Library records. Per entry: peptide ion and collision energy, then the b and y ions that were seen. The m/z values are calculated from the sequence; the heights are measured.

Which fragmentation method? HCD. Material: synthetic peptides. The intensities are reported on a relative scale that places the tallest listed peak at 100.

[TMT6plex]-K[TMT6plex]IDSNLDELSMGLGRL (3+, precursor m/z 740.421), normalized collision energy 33
132.102 (3) = y1
294.218 (10) = b1^2
345.224 (4) = y3
350.760 (7) = b2^2
367.205 (2) = y7^2
408.273 (100) = b3^2
451.789 (8) = b4^2
458.309 (4) = y4
508.811 (37) = b5^2
515.330 (20) = y5
565.353 (25) = b6^2
587.428 (3) = b1
622.866 (84) = b7^2
646.370 (13) = y6
687.387 (69) = b8^2
733.403 (39) = y7
743.930 (27) = b9^2
787.445 (17) = b10^2
815.539 (5) = b3
846.487 (17) = y8
852.966 (3) = b11^2
881.477 (12) = b12^2
966.529 (3) = b14^2
975.529 (29) = y9
1016.614 (2) = b5
1090.556 (17) = y10
1203.640 (5) = y11
1404.715 (13) = y13

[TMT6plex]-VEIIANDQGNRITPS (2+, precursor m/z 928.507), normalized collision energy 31
203.103 (20) = y2
304.150 (9) = y3
329.239 (47) = b1
458.281 (58) = b2
571.365 (49) = b3
573.336 (4) = y5
684.449 (51) = b4
687.378 (2) = y6
720.394 (32) = b11^2
744.400 (7) = y7
755.486 (24) = b5
776.936 (21) = b12^2
827.460 (100) = b13^2
869.529 (11) = b6
872.458 (93) = y8
875.986 (7) = b14^2
984.556 (73) = b7
987.485 (10) = y9
1101.528 (15) = y10
1112.615 (6) = b8
1169.636 (3) = b9
1172.565 (27) = y11
1285.650 (17) = y12
1398.734 (11) = y13
1527.776 (11) = y14

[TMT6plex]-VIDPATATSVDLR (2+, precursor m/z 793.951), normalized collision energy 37
175.119 (15) = y1
288.203 (100) = y2
329.239 (35) = b1
403.230 (2) = y3
442.323 (15) = b2
557.350 (86) = b3
589.330 (1) = y5
654.402 (1) = b4
690.378 (2) = y6
725.440 (6) = b5
761.415 (2) = y7
826.487 (4) = b6
862.463 (2) = y8
897.524 (4) = b7
933.500 (2) = y9
998.572 (2) = b8
1030.553 (65) = y10
1085.604 (2) = b9
1145.580 (6) = y11
1184.672 (1) = b10
1258.664 (8) = y12
1299.699 (12) = b11
1412.783 (2) = b12

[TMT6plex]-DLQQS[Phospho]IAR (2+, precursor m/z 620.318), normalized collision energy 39
175.119 (100) = y1
246.156 (14) = y2
345.197 (60) = b1
359.240 (13) = y3
458.281 (29) = b2
586.340 (53) = b3
714.398 (16) = b4

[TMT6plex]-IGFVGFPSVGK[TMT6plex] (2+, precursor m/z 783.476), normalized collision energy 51
343.254 (57) = b1
376.276 (17) = y1
400.276 (100) = b2
433.297 (29) = y2
532.366 (10) = y3
547.344 (67) = b3
619.398 (10) = y4
646.413 (19) = b4
703.434 (22) = b5
716.450 (14) = y5
850.502 (2) = b6

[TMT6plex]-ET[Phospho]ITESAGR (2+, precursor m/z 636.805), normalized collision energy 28
175.119 (14) = y1
232.140 (6) = y2
303.178 (5) = y3
359.213 (23) = b1
390.210 (44) = y4
519.252 (11) = y5
540.227 (44) = b2
620.300 (36) = y6
653.311 (7) = b3
733.384 (100) = y7
754.359 (4) = b4
883.401 (10) = b5
1098.492 (4) = b8

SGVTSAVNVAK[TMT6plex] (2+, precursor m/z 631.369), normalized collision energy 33
244.129 (9) = b3
345.177 (12) = b4
376.276 (44) = y1
432.209 (5) = b5
447.313 (98) = y2
503.246 (19) = b6
546.381 (36) = y3
602.314 (8) = b7
660.424 (100) = y4
759.493 (50) = y5
815.426 (7) = b9
830.530 (26) = y6
917.562 (19) = y7
1018.609 (6) = y8

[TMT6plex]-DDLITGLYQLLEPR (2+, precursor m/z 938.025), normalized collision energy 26
175.119 (3) = y1
272.172 (100) = y2
345.197 (20) = b1
401.214 (11) = y3
460.224 (62) = b2
514.298 (4) = y4
573.308 (22) = b3
627.382 (5) = y5
686.392 (38) = b4
755.441 (5) = y6
787.440 (16) = b5
918.504 (12) = y7
957.545 (18) = b7
1088.610 (20) = y9
1120.609 (10) = b8
1189.658 (36) = y10
1248.667 (9) = b9
1302.742 (17) = y11
1415.826 (35) = y12
1474.835 (13) = b11
1530.853 (12) = y13
1603.878 (51) = b12
1700.931 (2) = b13

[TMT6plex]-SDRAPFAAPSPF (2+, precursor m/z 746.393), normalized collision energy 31
166.086 (2) = y1
263.139 (100) = y2
317.202 (1) = b1
350.171 (8) = y3
432.229 (10) = b2
447.224 (18) = y4
452.248 (4) = b6^2
487.766 (13) = b7^2
518.261 (6) = y5
523.285 (32) = b8^2
571.811 (22) = b9^2
588.330 (6) = b3
615.327 (50) = b10^2
659.367 (4) = b4
663.854 (6) = b11^2
833.419 (3) = y8
903.489 (6) = b6
974.526 (19) = b7
1045.563 (58) = b8
1060.557 (11) = y10
1142.616 (2) = b9
1175.584 (2) = y11
1229.648 (30) = b10

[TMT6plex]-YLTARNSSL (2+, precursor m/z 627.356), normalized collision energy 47
132.102 (20) = y1
219.134 (18) = y2
393.234 (100) = b1
417.755 (13) = b5^2
420.209 (2) = y4
474.777 (3) = b6^2
506.318 (73) = b2
518.293 (3) = b7^2
561.809 (4) = b8^2
576.310 (7) = y5
607.365 (76) = b3
647.347 (10) = y6
678.402 (34) = b4
748.395 (23) = y7
861.479 (12) = y8

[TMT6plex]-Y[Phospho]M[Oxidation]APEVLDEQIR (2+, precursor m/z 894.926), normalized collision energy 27
175.119 (33) = y1
288.203 (7) = y2
416.262 (20) = y3
473.200 (16) = b1
545.304 (100) = y4
620.235 (9) = b2
660.331 (18) = y5
691.272 (24) = b3
773.415 (17) = y6
872.484 (22) = y7
917.368 (15) = b5
1016.436 (16) = b6
1098.579 (25) = y9
1129.520 (7) = b7
1169.616 (7) = y10
1244.547 (39) = b8
1373.590 (8) = b9
1614.732 (13) = b11

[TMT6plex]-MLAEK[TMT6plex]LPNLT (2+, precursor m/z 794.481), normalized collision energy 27
361.211 (14) = b1
444.245 (19) = y4
474.295 (14) = b2
516.320 (13) = b5^2
545.332 (9) = b3
557.329 (4) = y5
572.862 (62) = b6^2
621.388 (6) = b7^2
674.374 (12) = b4
678.410 (48) = b8^2
734.952 (100) = b9^2
914.587 (10) = y6
1031.632 (8) = b5
1043.630 (7) = y7
1114.667 (11) = y8
1144.716 (23) = b6
1227.751 (12) = y9

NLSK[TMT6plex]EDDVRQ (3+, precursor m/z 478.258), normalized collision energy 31
147.076 (3) = y1
228.134 (12) = b2
303.178 (2) = y2
336.716 (1) = b4^2
402.246 (36) = y3
517.273 (10) = y4
559.804 (18) = y7^2
603.320 (100) = y8^2
632.300 (9) = y5
659.862 (4) = y9^2
761.342 (13) = y6